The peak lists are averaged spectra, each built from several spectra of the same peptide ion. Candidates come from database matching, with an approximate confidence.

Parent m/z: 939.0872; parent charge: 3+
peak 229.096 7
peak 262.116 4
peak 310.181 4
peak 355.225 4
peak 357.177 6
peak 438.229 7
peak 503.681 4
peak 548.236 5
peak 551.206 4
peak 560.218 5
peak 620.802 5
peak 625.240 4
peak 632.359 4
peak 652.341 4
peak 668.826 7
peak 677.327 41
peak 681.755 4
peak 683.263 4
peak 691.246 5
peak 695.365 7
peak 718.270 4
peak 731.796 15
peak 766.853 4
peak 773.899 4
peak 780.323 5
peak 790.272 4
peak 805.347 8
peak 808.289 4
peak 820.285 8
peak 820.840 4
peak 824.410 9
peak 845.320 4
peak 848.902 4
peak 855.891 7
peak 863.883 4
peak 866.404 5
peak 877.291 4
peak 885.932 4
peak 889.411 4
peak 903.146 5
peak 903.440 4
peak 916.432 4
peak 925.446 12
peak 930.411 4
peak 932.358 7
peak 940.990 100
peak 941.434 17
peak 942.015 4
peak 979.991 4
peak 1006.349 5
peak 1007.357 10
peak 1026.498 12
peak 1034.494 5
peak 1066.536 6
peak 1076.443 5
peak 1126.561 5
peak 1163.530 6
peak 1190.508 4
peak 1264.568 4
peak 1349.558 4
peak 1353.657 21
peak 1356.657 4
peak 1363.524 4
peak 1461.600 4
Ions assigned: 438.229 (y3) | 695.365 (y6) | 824.410 (y7) | 925.446 (y8) | 1026.498 (y9) | 1353.657 (y12) | 677.327 (y12++) | 848.902 (y15++) | 691.246 (b6) | 820.285 (b7) | 1006.349 (b9) | 668.826 (y12-NH3++)
Best hit: LC[Carbamidomethyl]DAAC[Carbamidomethyl]EGELEN[Deamidated]VPMVTTESGLQYK
Estimated confidence: secure, 99%
Monoisotopic mass: 2814.2398 Da

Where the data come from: The sample is from Zea mays. Fragmented using CID.